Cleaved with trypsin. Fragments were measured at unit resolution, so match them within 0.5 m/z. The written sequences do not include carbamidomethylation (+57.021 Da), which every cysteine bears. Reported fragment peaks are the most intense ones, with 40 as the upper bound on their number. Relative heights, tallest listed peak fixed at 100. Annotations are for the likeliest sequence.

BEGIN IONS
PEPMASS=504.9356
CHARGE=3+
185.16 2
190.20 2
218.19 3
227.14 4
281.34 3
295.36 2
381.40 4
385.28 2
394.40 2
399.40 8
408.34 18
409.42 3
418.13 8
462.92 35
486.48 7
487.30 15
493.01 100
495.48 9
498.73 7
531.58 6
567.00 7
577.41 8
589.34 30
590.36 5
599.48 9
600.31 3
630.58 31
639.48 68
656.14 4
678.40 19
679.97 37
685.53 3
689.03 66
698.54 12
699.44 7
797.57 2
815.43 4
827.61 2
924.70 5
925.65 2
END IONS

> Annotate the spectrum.
185.16 -> y1, 577.41 -> y4, 678.40 -> y5, 815.43 -> y6, 408.34 -> y6(2+), 531.58 -> y8(2+), 639.48 -> y10(2+), 689.03 -> y11(2+), 599.48 -> b5, 698.54 -> b6, 399.40 -> y6-18(2+), 630.58 -> y10-18(2+), 679.97 -> y11-18(2+), 600.31 -> b5 13C, 699.44 -> b6 13C

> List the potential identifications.
K(+8)VSEFVHTYTQR(+10) (prob. 99%)

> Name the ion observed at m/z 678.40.
m/z 678.40 is y5: the last 5 residues (TYTQR), charge 1+.